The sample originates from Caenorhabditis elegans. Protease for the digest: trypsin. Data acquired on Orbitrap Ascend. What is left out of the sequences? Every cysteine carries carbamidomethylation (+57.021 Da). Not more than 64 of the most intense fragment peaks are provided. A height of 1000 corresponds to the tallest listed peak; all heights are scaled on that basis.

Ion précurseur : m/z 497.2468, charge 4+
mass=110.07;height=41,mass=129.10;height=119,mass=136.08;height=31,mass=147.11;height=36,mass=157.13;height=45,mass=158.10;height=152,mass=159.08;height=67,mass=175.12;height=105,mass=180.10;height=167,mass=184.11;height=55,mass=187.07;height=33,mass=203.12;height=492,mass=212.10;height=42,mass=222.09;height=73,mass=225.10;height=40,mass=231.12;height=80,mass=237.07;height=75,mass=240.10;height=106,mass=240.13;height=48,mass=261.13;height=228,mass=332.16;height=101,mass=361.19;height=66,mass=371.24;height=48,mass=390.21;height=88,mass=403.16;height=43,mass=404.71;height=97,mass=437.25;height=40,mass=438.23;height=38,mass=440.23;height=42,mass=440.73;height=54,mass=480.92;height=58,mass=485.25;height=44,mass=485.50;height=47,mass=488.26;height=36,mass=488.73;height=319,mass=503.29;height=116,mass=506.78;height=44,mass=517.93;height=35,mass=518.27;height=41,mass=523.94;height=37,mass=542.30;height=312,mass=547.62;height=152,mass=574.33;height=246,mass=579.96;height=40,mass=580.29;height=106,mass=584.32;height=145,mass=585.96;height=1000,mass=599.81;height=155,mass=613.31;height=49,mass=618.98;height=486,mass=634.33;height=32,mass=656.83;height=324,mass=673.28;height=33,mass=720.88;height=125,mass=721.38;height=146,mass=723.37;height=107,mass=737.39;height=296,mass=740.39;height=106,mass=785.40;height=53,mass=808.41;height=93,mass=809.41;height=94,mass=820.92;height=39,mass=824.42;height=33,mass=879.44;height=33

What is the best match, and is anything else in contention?
MVDAEKNDANIREEPVR (confidence 99%)

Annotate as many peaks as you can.
y15+++: 585.96
a2+: 203.12
y16+++: 618.98
y11++: 656.83
y9++: 542.30
y10++: 599.81
y14+++: 547.62
y12++ isotope: 721.38
y12++: 720.88
y1+: 175.12
b2+: 231.12
DA-CO internal: 159.08
y12+++: 480.92
y13++: 785.40
y3+: 371.24
y8++: 506.78
y14++: 820.92
y13+++: 523.94
DA internal: 187.07

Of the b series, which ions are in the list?
b2.

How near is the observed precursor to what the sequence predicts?
The calculated value is m/z 497.2482, and the resulting error is -2.8 ppm.